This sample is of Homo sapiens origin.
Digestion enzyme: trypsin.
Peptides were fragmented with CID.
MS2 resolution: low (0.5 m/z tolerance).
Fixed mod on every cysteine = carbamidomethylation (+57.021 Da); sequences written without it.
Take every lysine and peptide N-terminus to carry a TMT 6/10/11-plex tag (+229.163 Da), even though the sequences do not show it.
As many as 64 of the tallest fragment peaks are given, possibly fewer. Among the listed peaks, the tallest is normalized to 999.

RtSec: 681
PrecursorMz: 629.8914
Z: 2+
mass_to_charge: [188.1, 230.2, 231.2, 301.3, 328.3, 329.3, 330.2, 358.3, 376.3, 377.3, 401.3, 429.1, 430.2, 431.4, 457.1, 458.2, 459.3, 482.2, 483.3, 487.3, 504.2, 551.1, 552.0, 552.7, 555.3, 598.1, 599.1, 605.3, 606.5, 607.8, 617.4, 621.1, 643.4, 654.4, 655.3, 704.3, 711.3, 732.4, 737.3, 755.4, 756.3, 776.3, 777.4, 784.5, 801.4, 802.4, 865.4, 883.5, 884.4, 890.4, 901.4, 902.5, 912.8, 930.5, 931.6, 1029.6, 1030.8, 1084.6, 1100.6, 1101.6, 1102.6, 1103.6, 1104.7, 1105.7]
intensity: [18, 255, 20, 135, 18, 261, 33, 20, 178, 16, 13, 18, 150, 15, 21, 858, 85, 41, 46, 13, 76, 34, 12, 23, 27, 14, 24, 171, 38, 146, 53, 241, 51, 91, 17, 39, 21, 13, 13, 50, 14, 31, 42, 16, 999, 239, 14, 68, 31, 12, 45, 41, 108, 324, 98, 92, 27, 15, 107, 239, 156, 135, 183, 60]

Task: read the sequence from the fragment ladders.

Neutral mass 1257.768 Da (precursor m/z 629.8914, 2+).

Reading the y ions from the C-terminus, with water plus a proton (19.018) as the start:
y1 376.3: +357.3 = K(+229.16)
y2 504.2: +127.9 = Q
y3 605.3: +101.1 = T
y4 704.3: +99.0 = V
y5 801.4: +97.1 = P
y6 930.5: +129.1 = E
Beyond the last y ion, up to the whole peptide (MH+): 328.3 = V with the terminal +229.16

The b series is read from the N-terminus and starts from a proton (1.007):
b1 329.3: +328.3 = V with the terminal +229.16
b2 458.2: +128.9 = E
b3 555.3: +97.1 = P
b4 654.4: +99.1 = V
b5 755.4: +101.0 = T
b6 883.5: +128.1 = Q
End of the b ladder to MH+ - H2O: 357.3 = K(+229.16)

The matched sequence, VEPVTQK, has a theoretical mass of 1257.770 Da.

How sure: 99%
Peak labels: 376.3 -> y1 | 504.2 -> y2 | 605.3 -> y3 | 704.3 -> y4 | 801.4 -> y5 | 930.5 -> y6 | 329.3 -> b1 | 458.2 -> b2 | 555.3 -> b3 | 654.4 -> b4 | 755.4 -> b5 | 883.5 -> b6 | 301.3 -> a1 | 430.2 -> a2 | 621.1 -> parent-18^2 | 377.3 -> y1 iso1 | 459.3 -> b2 iso1 | 606.5 -> y3 iso1 | 655.3 -> b4 iso1 | 756.3 -> b5 iso1 | 802.4 -> y5 iso1 | 884.4 -> b6 iso1 | 931.6 -> y6 iso1